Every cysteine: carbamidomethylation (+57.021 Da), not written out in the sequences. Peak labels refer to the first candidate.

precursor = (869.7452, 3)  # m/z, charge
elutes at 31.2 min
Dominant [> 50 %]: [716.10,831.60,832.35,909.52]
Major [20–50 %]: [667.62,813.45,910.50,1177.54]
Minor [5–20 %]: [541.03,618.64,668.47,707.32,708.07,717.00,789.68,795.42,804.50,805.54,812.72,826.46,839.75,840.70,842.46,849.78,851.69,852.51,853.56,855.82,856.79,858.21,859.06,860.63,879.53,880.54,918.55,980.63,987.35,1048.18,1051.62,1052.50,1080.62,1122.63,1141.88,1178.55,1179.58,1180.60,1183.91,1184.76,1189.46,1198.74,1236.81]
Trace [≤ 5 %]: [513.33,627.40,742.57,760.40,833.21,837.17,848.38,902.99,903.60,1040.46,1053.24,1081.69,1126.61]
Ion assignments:
y4: 513.33
y6: 707.32
y7: 804.50
y11: 1236.81
y12^2: 667.62
y13^2: 716.10
y17^2: 987.35
y20^2: 1183.91
y21^3: 832.35
b7: 909.52
b8: 1040.46
b9: 1177.54
b18^2: 1048.18
y10-NH3: 1122.63
y16^2 or y8-NH3: 918.55
y7 isotope: 805.54
b7 isotope: 910.50
b9 isotope: 1178.55
Assignment: LQMMMHHMHPPPFGMPGHPLQR
Estimated confidence: secure
Mods: none; Formula: C115H175N35O25S5; Calculated monoisotopic mass: 2606.2102 Da; Precursor mass error: +1.4 ppm; Intensity explained: 54%; Cleavages seen: 11 of 21; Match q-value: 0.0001; Protein: Polyadenylate-binding protein (Tb09.211.0930, Q38E63); Residues: 396-417; Measured neutral mass: 2606.214 Da

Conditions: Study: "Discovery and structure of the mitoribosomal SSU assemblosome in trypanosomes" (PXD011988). Taxon: Trypanosoma brucei brucei TREU927. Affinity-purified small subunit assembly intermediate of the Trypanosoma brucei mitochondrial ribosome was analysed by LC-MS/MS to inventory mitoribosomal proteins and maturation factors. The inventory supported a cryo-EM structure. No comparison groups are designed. Sample details: strain: TREU927; material: affinity-purified mitoribosomal small subunit assembly intermediate. Digestion of the proteins employed trypsin. Note that the instrument was LTQ Orbitrap Elite. Fragment m/z values are accurate only to about 0.5.